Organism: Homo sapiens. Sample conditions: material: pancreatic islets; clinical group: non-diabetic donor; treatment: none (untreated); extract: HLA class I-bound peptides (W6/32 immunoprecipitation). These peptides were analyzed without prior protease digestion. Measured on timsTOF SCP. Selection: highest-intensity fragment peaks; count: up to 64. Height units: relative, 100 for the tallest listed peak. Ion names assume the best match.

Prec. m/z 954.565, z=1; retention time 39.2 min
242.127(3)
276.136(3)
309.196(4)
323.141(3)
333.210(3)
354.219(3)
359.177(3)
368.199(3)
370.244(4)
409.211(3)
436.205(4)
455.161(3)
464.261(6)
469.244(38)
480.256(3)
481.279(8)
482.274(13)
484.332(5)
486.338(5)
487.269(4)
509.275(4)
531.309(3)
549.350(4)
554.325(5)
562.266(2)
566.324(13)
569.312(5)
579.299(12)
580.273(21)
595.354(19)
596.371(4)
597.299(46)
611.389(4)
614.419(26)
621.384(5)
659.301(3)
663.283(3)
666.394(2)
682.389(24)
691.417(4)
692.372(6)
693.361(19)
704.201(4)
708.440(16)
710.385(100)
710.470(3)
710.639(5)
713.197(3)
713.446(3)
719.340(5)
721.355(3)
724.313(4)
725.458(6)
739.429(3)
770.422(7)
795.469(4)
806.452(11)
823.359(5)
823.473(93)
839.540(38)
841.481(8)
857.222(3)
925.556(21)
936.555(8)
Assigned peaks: y4 at 486.338, y5 at 614.419, y7 at 839.540, b4 at 469.244, b5 at 597.299, b6 at 710.385, b7 at 823.473, y6-NH3 at 725.458, b5-H2O at 579.299, b5-NH3 at 580.273, b6-H2O at 692.372, b6-NH3 at 693.361, b7-NH3 at 806.452, a5 at 569.312, a6 at 682.389, a7 at 795.469, p-H2O at 936.555, int. PQK at 354.219, int. KQL at 370.244, int. PQKQ at 482.274, int. PQKQL at 595.354, int. PQKQLI at 708.440
Candidate peptides:
#1 DPQKQLII (near certain, 99%)
Mods: none
Elemental formula: C43H75N11O13
Bonds covered: 6 of 7
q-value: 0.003